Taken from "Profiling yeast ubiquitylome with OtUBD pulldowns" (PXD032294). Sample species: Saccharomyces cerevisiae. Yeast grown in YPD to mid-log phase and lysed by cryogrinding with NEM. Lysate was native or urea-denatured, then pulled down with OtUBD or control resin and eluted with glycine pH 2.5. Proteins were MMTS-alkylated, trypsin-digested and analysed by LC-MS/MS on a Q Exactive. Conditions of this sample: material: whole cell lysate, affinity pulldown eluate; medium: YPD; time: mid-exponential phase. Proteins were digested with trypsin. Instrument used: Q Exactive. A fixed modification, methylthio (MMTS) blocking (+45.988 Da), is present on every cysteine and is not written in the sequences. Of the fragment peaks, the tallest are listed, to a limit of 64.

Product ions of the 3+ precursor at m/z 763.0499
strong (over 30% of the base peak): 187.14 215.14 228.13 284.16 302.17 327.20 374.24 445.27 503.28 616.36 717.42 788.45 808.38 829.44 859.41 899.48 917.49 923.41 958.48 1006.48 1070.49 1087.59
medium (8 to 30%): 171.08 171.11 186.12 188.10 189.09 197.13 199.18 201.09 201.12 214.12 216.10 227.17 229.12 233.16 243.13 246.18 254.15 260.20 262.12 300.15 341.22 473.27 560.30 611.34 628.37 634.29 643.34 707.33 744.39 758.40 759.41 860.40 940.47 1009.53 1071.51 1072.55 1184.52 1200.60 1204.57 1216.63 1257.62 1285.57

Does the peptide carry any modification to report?
Yes, this peptide carries oxidation on M15.

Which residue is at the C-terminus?
Lysine, written K.

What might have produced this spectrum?
STLLNVLFNTNFDTM[Oxidation]DAQVK
Reliability: very high, 99%

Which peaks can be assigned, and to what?
y2 +VK at 246.18, y3 +Q at 374.24, y4 +A at 445.27, y5 +D at 560.30, y6 +M[Oxidation] at 707.33, y7 +T at 808.38, y8 +D at 923.41, y9 +F at 1070.49, y10 +N at 1184.52, y11 +T at 1285.57, b2 +ST at 189.09, b3 +L at 302.17, b6 +LNV at 628.37, y6-CH4SO at 643.34, y7-CH4SO at 744.39, y8-CH4SO at 859.41, y9-CH4SO at 1006.48, b2-H2O at 171.08, b3-H2O at 284.16, b6-NH3 at 611.34, int LNV at 327.20, int LLN at 341.22

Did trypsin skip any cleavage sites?
None were missed.

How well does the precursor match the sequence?
Since the calculated m/z is 763.0473, the error works out to +3.4 ppm.

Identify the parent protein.
Protein SEY1 (SEY1, Q99287), residues 51 to 70.

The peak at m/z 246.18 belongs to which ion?
m/z 246.18, ion y2, the last 2 residues (VK), charge 1+.